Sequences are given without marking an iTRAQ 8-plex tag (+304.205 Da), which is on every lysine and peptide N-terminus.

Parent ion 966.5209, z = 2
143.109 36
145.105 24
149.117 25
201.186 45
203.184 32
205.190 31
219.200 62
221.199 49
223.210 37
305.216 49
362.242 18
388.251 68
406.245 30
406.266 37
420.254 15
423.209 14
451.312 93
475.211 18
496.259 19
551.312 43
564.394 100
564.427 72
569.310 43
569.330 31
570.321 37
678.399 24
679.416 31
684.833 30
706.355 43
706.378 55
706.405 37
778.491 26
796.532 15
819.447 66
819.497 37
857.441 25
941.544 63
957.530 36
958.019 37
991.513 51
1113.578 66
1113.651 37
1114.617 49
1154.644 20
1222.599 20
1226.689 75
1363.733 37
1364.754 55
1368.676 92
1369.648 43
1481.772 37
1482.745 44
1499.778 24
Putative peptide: TYHIGDYVDIK 0.99
Error: -17.7 ppm
Intensity explained: 45%
Cleavages seen: 9 of 10
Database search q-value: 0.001
Matched peaks:
406.27  b1
451.31  y1
496.26  b6²⁺
551.31  b2-H2O
564.39  y2
569.33  b2
678.40  a3
679.42  y3
684.83  b9²⁺
706.38  b3
778.49  y4
819.45  b4
941.54  y5
957.53  precursor-H2O²⁺
958.02  precursor-NH3²⁺
991.51  b6
1226.69  y8
1363.73  y9
1368.68  b9
1481.77  b10

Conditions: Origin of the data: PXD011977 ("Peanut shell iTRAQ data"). Biological source: Arachis hypogaea. Conditions of this sample: run type: fraction series; material: shell; extract: high-pH reversed-phase peptide fraction; itraq channels: mixed treatment conditions. The digestion used trypsin. Instrument = TripleTOF 5600.